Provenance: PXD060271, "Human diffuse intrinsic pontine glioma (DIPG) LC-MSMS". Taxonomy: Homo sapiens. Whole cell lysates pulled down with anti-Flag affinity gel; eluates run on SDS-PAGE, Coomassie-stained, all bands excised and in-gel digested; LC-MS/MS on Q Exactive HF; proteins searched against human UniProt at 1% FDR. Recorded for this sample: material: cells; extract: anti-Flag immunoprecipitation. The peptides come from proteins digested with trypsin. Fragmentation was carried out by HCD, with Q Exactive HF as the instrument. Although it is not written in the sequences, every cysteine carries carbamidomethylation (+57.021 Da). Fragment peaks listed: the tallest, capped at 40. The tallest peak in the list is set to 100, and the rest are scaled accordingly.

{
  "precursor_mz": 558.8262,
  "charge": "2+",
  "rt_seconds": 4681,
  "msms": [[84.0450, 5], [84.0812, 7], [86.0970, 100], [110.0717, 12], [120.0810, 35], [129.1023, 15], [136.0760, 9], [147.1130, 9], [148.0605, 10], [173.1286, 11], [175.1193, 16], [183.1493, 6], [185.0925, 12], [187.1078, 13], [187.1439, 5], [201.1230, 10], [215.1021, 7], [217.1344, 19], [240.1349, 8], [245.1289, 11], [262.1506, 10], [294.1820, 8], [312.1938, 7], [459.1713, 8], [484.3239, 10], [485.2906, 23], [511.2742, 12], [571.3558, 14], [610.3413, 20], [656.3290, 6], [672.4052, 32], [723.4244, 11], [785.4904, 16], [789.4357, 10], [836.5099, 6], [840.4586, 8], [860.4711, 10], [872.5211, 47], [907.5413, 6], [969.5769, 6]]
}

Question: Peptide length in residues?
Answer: 10 residues.

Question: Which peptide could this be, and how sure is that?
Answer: FPSLTSPVLR
Confidence in the match: 99%

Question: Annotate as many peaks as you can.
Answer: imm L/I at 86.10, imm F at 120.08, internal SL-CO at 173.13, y1 at 175.12, internal PS at 185.09, internal SL at 201.12, a2 at 217.13, b2 at 245.13, y4 at 484.32, y9^2 at 485.29, y5 at 571.36, y6 at 672.41, y7 at 785.49, y8 at 872.52, y9 at 969.58

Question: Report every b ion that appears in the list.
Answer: b2.

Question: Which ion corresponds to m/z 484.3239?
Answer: The peak at m/z 484.3239 is y4: the last 4 residues (PVLR), charge 1+.

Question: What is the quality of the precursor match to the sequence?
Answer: We calculate m/z 558.8242, so the error is +3.5 ppm.

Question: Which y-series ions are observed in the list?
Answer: y1, y4, y5, y6, y7, y8 and y9.